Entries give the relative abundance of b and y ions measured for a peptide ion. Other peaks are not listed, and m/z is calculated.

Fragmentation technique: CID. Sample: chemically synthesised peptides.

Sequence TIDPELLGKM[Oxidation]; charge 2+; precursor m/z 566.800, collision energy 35
<peaks>
166.053 ... 3 <y1>
215.139 ... 25 <b2>
294.148 ... 3 <y2>
330.166 ... 36 <b3>
351.170 ... 27 <y3>
402.220 ... 11 <y7²⁺>
427.219 ... 2 <b4>
459.734 ... 30 <y8²⁺>
464.254 ... 16 <y4>
484.277 ... 2 <b9²⁺>
556.261 ... 4 <b5>
577.338 ... 7 <y5>
669.345 ... 10 <b6>
706.380 ... 3 <y6>
782.429 ... 18 <b7>
803.433 ... 69 <y7>
839.451 ... 3 <b8>
918.460 ... 100 <y8>
967.546 ... 9 <b9>
</peaks>

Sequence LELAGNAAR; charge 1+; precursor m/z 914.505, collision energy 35
<peaks>
317.193 ... 2 <y3>
356.218 ... 2 <b3>
427.255 ... 3 <b4>
431.236 ... 1 <y4>
488.258 ... 3 <y5>
559.295 ... 3 <y6>
598.320 ... 1 <b6>
669.357 ... 5 <b7>
672.379 ... 100 <y7>
740.394 ... 3 <b8>
801.421 ... 1 <y8>
</peaks>

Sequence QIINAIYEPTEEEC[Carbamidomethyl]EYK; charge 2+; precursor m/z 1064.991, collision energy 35
<peaks>
355.234 ... 2 <b3>
469.277 ... 2 <b4>
540.314 ... 6 <b5>
592.742 ... 2 <y9²⁺>
599.249 ... 4 <y4>
653.398 ... 13 <b6>
728.292 ... 4 <y5>
738.795 ... 1 <y11²⁺>
795.337 ... 2 <y12²⁺>
816.461 ... 13 <b7>
857.335 ... 7 <y6>
887.877 ... 3 <y14²⁺>
944.419 ... 7 <y15²⁺>
945.504 ... 23 <b8>
986.377 ... 6 <y7>
1000.961 ... 90 <y16²⁺>
1042.557 ... 22 <b9>
1087.425 ... 3 <y8>
1184.478 ... 100 <y9>
1272.647 ... 3 <b11>
1313.520 ... 51 <y10>
1401.690 ... 2 <b12>
1476.583 ... 82 <y11>
1530.732 ... 2 <b13>
1589.668 ... 22 <y12>
1660.705 ... 7 <y13>
1774.748 ... 8 <y14>
1819.805 ... 2 <b15>
1887.832 ... 3 <y15>
1982.869 ... 2 <b16>
</peaks>

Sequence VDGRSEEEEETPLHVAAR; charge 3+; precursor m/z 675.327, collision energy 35
<peaks>
246.156 ... 4 <y2>
277.164 ... 17 <y5²⁺>
317.193 ... 13 <y3>
333.706 ... 4 <y6²⁺>
382.232 ... 30 <y7²⁺>
387.175 ... 4 <b7²⁺>
416.262 ... 26 <y4>
428.225 ... 4 <b4>
432.756 ... 52 <y8²⁺>
497.277 ... 7 <y9²⁺>
515.257 ... 4 <b5>
516.217 ... 11 <b9²⁺>
553.320 ... 41 <y5>
561.799 ... 9 <y10²⁺>
580.739 ... 11 <b10²⁺>
626.320 ... 9 <y11²⁺>
631.263 ... 41 <b11²⁺>
644.300 ... 13 <b6>
666.405 ... 54 <y6>
690.841 ... 4 <y12²⁺>
736.331 ... 4 <b13²⁺>
755.363 ... 4 <y13²⁺>
763.457 ... 100 <y7>
773.342 ... 15 <b7>
798.879 ... 7 <y14²⁺>
804.860 ... 24 <b14²⁺>
854.395 ... 13 <b15²⁺>
864.505 ... 20 <y8>
876.929 ... 4 <y15²⁺>
889.913 ... 24 <b16²⁺>
902.385 ... 17 <b8>
905.440 ... 7 <y16²⁺>
925.432 ... 11 <b17²⁺>
993.548 ... 9 <y9>
1031.428 ... 17 <b9>
1160.470 ... 30 <b10>
1261.518 ... 20 <b11>
1471.655 ... 4 <b13>
</peaks>

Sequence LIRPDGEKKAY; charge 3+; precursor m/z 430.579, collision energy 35
<peaks>
182.081 ... 8 <y1>
227.175 ... 2 <b2>
253.118 ... 3 <y2>
255.158 ... 3 <y4²⁺>
348.190 ... 100 <y6²⁺>
381.213 ... 3 <y3>
383.277 ... 3 <b3>
391.214 ... 1 <b7²⁺>
454.230 ... 2 <y8²⁺>
509.308 ... 7 <y4>
519.309 ... 10 <b9²⁺>
532.280 ... 30 <y9²⁺>
554.827 ... 11 <b10²⁺>
588.822 ... 39 <y10²⁺>
595.356 ... 46 <b5>
652.378 ... 1 <b6>
695.372 ... 1 <y6>
781.420 ... 3 <b7>
909.515 ... 2 <b8>
</peaks>

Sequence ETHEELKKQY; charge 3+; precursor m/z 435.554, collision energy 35
<peaks>
182.081 ... 8 <y1>
340.211 ... 100 <y5²⁺>
404.732 ... 8 <y6²⁺>
469.253 ... 24 <y7²⁺>
537.783 ... 12 <y8²⁺>
562.291 ... 56 <b9²⁺>
626.242 ... 4 <b5>
</peaks>

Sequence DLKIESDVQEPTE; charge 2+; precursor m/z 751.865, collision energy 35
<peaks>
249.108 ... 7 <y2>
346.161 ... 53 <y3>
357.213 ... 3 <b3>
470.297 ... 7 <b4>
475.203 ... 15 <y4>
514.767 ... 1 <b9²⁺>
599.340 ... 25 <b5>
603.262 ... 20 <y5>
627.814 ... 4 <b11²⁺>
637.809 ... 4 <y11²⁺>
678.338 ... 11 <b12²⁺>
686.372 ... 9 <b6>
694.351 ... 7 <y12²⁺>
702.330 ... 10 <y6>
801.399 ... 14 <b7>
817.357 ... 5 <y7>
900.467 ... 32 <b8>
904.389 ... 21 <y8>
1028.526 ... 34 <b9>
1033.432 ... 8 <y9>
1146.516 ... 12 <y10>
1157.568 ... 100 <b10>
1274.611 ... 2 <y11>
1355.669 ... 2 <b12>
</peaks>